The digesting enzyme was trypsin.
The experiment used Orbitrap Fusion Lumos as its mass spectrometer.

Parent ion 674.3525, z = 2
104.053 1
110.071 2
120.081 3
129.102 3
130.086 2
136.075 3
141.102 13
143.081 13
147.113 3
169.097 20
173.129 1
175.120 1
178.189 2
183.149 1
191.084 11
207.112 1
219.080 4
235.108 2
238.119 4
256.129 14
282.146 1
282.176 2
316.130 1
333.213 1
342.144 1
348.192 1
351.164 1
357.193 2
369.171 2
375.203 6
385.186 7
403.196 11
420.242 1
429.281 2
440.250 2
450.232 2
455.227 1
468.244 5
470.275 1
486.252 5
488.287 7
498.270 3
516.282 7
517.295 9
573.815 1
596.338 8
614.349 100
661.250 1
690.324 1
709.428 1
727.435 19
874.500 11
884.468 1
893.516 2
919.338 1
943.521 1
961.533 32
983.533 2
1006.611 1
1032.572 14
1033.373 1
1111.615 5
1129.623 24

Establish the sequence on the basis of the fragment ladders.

The precursor ion (m/z 674.3525, charge 2+) has a neutral mass of 1346.690 Da.

y ions, from the C-terminus, starting at water plus a proton (19.018):
y1 147.113: +128.095 = K
y3 333.213: +186.100 = a gap (could be S + V, in either order)
y4 420.242: +87.029 = S
y5 517.295: +97.053 = P
y6 614.349: +97.054 = P
y7 727.435: +113.086 = L/I
y8 874.500: +147.065 = F
y9 961.533: +87.033 = S
y10 1032.572: +71.039 = A
y11 1129.623: +97.051 = P
Last y ion to MH+: 218.07 = a gap (could be A + M(+15.99), or M + S, in either order)

Stepping through the b ions from the N-terminus, beginning from a proton (1.007):
b2 219.080: +218.073 = a gap (could be A + M(+15.99), or M + S, in either order)
b3 316.130: +97.050 = P

From these steps alone: <218.073>PASFLPPS<186.100>K. Mass does not tell L from I, so L stands for either.

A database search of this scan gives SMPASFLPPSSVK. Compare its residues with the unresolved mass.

Gap 218.073 -> SM (218.073)
Gap 186.100 -> SV (186.100)
Peptide mass: 1346.690 Da (calculated).

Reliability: 0.99
Interpreted peaks: immonium M (104.053), immonium F (120.081), y_1-H2O (129.102), y_1-NH3 (130.086), PA-CO internal (141.102), y_1 (147.113), PA internal (169.097), a_2 (191.084), SF-CO internal (207.112), b_2 (219.080), SF internal (235.108), PAS-H2O internal (238.119), PAS internal (256.129), PPS internal (282.146), b_3 (316.130), y_3 (333.213), SFL internal (348.192), PASF internal (403.196), y_4 (420.242), PPSSV internal (468.244), PASFL internal (516.282), y_5 (517.295), y_6-H2O (596.338), y_6 (614.349), y_7-H2O (709.428), y_7 (727.435), y_8 (874.500), y_9-H2O (943.521), y_9 (961.533), y_10 (1032.572), y_11-H2O (1111.615), y_11 (1129.623)